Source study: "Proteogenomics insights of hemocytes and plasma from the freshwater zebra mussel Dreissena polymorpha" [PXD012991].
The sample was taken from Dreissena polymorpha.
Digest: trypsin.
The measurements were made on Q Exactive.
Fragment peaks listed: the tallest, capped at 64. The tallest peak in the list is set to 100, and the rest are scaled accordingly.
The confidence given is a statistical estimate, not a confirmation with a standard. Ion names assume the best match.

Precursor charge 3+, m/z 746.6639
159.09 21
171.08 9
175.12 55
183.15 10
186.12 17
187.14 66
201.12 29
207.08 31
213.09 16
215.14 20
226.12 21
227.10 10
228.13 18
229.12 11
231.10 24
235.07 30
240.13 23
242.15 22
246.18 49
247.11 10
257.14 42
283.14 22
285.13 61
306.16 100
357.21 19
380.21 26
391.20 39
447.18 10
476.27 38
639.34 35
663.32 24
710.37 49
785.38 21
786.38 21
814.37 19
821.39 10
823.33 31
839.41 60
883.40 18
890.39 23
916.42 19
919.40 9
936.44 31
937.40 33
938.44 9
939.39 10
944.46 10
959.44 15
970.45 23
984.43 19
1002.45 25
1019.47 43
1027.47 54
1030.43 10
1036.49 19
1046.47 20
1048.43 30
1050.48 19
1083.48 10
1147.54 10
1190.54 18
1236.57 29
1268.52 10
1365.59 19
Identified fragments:
* 246.18 = y2
* 476.27 = y4
* 639.34 = y5
* 710.37 = y6
* 839.41 = y7
* 970.45 = y8
* 1027.47 = y9
* 1190.54 = y10
* 916.42 = y16^2+
* 1002.45 = y18^2+
* 235.07 = b2
* 919.40 = b9
* 1048.43 = b10
* 1268.52 = b12
* 357.21 = y3-H2O
* 821.39 = y7-H2O
* 171.08 = b2-CH4SO
* 984.43 = b10-CH4SO
* 1030.43 = b10-H2O
* 207.08 = a2
Peptide: M(+15.99)SGN(+0.98)GRELGEYGMEAYTEVK
Chance of being right: 0.95
Mods: oxidation on M1 and deamidation on N4